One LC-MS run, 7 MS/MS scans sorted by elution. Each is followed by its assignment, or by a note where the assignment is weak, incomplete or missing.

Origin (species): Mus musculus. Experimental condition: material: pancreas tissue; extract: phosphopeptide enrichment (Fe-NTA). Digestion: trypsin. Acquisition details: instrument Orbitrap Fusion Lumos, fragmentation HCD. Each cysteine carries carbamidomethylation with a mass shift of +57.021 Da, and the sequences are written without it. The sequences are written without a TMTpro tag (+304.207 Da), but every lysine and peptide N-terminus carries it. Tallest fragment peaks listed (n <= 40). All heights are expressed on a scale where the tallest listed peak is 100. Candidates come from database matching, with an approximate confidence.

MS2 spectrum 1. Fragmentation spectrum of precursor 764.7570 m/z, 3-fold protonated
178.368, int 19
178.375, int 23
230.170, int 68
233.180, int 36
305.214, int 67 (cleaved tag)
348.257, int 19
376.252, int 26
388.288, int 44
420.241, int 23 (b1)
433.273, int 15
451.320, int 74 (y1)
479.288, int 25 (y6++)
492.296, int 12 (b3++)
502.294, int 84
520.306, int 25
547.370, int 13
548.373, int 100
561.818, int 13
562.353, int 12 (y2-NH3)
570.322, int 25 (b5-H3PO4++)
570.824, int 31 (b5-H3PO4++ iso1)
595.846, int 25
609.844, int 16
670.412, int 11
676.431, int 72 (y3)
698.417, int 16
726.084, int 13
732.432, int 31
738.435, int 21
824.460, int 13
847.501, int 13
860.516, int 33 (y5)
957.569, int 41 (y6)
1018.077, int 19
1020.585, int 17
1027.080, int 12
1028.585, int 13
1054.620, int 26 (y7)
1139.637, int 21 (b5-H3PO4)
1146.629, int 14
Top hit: DKMSS[+79.9663]PPPSPQK picked at isotope +1 [70%]; else DKMS[+79.9663]SPPPSPQK picked at isotope +1 [15%]; else none of these [15%]

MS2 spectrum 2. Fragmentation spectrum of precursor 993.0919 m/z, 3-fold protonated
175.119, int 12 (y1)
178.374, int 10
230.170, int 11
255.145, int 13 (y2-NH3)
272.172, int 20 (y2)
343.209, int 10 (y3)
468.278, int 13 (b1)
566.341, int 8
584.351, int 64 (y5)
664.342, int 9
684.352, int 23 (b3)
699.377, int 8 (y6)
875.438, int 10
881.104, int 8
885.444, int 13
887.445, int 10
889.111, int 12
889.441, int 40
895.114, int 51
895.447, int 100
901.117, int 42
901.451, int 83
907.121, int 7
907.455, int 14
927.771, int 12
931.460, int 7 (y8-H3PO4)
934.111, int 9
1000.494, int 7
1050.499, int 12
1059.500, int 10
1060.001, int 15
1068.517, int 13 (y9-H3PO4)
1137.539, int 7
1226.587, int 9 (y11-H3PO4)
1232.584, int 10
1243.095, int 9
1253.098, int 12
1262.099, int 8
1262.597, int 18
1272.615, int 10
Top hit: YSEPERPS[+79.9663]S[+79.9663]RASHYS[+79.9663]DQLAPR [40%]; else YSEPERPSS[+79.9663]RAS[+79.9663]HYS[+79.9663]DQLAPR [25%]; else YSEPERPS[+79.9663]SRAS[+79.9663]HYS[+79.9663]DQLAPR [20%]

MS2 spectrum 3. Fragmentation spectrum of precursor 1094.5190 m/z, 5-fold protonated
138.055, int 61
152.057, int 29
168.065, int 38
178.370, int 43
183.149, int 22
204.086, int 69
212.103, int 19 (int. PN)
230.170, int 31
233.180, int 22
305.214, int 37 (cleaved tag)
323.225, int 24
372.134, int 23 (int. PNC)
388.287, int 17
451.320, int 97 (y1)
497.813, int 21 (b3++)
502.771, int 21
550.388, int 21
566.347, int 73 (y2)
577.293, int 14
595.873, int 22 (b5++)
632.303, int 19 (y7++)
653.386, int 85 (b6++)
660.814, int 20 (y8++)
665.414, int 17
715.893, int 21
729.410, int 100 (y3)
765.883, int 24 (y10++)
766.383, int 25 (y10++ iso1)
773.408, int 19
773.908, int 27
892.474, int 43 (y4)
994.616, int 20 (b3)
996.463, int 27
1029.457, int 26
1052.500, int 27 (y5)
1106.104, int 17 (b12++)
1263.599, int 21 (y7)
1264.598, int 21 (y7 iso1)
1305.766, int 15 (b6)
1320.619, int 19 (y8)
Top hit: QEKPVN[+0.9840]GEDKGDS[+79.9663]GVDTQNSEGNADEEDPLGPNCYYDK [85%]; else none of these [15%]
Molecular formula: C202[13C]28H356N51[15N]8O89PS

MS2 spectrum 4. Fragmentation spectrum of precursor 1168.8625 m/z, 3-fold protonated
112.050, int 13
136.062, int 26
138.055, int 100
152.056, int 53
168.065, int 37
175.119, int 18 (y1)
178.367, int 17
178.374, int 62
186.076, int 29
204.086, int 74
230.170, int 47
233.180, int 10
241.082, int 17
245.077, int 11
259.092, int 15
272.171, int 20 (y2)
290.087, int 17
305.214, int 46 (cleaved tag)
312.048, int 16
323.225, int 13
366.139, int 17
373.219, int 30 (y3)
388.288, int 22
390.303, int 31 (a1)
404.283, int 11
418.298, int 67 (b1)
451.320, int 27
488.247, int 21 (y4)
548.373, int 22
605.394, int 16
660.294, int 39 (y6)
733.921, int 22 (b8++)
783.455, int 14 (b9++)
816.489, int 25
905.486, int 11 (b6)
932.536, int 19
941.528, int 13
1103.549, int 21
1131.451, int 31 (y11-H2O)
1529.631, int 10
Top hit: LPSSTDKEVVDT[+79.9663]LS[+79.9663]N[+0.9840]GSETDGDDTPR [65%]; else LPSSTDKEVVDTLS[+79.9663]NGS[+79.9663]ETDGDDTPR picked at isotope +1 [5%]; else LPSSTDKEVVDT[+79.9663]LSNGS[+79.9663]ETDGDDTPR picked at isotope +1 [5%]; else LPSSTDKEVVDTLS[+79.9663]NGSET[+79.9663]DGDDTPR picked at isotope +1 [5%]; else none of these [20%]

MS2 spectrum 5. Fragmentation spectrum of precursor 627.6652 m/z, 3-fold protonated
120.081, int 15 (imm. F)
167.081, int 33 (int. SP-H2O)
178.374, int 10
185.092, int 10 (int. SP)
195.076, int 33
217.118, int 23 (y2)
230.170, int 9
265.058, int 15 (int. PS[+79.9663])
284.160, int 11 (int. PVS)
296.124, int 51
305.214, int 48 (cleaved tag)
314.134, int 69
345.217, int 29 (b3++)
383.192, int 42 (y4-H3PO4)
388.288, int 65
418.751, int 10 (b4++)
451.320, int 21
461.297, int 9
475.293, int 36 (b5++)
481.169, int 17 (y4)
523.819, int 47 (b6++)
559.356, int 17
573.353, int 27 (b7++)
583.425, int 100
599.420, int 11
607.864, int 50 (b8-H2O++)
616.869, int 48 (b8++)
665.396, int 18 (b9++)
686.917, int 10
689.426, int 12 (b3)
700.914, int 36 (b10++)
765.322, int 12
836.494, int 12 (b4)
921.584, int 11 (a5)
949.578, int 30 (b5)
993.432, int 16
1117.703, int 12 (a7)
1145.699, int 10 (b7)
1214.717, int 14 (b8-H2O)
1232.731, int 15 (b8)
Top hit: RIDFIPVSPAPS[+79.9663]PT [99%]
Molecular formula: C77[13C]7H135N18[15N]2O26P

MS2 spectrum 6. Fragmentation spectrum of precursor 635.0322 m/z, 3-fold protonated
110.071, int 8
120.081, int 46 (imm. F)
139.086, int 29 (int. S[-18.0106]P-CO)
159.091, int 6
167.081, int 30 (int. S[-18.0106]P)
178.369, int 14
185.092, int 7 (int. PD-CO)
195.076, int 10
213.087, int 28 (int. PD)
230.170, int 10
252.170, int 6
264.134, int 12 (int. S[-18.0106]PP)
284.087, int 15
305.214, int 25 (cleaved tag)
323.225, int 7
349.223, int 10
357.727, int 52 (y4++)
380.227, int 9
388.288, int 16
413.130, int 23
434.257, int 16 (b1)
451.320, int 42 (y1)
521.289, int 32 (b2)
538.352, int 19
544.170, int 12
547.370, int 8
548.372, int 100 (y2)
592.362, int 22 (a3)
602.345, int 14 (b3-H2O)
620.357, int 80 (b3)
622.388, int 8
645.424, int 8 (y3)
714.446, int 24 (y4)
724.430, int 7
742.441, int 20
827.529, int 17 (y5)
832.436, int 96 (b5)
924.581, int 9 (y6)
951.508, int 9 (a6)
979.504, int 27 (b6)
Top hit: ESVPDFPLS[-18.0106]PPK [90%]
Molecular formula: C77[13C]14H141N15[15N]4O24

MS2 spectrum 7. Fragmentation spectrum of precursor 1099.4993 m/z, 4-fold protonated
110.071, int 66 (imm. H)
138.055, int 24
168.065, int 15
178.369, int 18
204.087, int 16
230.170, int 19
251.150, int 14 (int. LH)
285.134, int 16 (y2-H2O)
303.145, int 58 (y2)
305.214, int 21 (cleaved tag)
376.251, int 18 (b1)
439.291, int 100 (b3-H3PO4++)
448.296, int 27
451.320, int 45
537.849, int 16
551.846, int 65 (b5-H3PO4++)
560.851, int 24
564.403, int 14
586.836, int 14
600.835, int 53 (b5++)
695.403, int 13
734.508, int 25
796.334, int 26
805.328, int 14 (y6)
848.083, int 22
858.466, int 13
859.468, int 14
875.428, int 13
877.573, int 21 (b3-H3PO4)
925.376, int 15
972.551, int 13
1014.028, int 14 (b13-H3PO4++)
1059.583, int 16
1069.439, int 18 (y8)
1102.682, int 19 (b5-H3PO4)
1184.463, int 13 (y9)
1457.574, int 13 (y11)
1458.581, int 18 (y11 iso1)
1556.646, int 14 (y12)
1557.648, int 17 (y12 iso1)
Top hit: AKS[+79.9663]PQPPVEEEDEHFDDTVVCLDTYNCDLHF [90%]
Molecular formula: C176[13C]14H283N42[15N]4O67PS2